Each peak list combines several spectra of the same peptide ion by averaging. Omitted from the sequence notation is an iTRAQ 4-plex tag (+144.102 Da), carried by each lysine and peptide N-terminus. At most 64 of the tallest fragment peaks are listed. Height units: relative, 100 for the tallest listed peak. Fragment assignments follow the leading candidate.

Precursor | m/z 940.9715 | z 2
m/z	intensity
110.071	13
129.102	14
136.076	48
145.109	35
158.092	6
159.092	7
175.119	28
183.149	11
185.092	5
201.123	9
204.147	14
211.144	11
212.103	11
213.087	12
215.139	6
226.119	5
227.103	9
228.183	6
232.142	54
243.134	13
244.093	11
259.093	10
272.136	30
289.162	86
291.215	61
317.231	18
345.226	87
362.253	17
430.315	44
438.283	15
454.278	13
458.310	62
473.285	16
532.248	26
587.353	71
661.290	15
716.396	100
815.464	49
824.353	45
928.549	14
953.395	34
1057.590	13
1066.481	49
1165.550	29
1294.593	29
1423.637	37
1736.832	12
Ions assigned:
- y1 +R, 175.119
- y2 +N, 289.162
- y4 +QD, 532.248
- y5 +E, 661.290
- y6 +Y, 824.353
- y7 +E, 953.395
- y8 +L, 1066.481
- y9 +V, 1165.550
- y10 +E, 1294.593
- y11 +E, 1423.637
- b1 +S, 232.142
- b2 +L, 345.226
- b3 +I, 458.310
- b4 +E, 587.353
- b5 +E, 716.396
- b6 +V, 815.464
- b7 +L, 928.549
- b8 +E, 1057.590
- y1-NH3, 158.092
- y2-NH3, 272.136
- a1, 204.147
- a2, 317.231
- a3, 430.315
- int IE-CO, 215.139
- int IE, 243.134
- int QD, 244.093
- int EE, 259.093
- imm Y, 136.076
- tag ion, 145.109
Peptide candidates:
#1 SLIEEVLEYEQDNR [99%]
PTMs: only the fixed ones
Molecular formula: C78[13C]3H129N20[15N]O30
Monoisotopic mass: 1879.9285 Da
Matched intensity: 81%

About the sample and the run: Sample: Plasmodium falciparum. Fragmentation was done with HCD.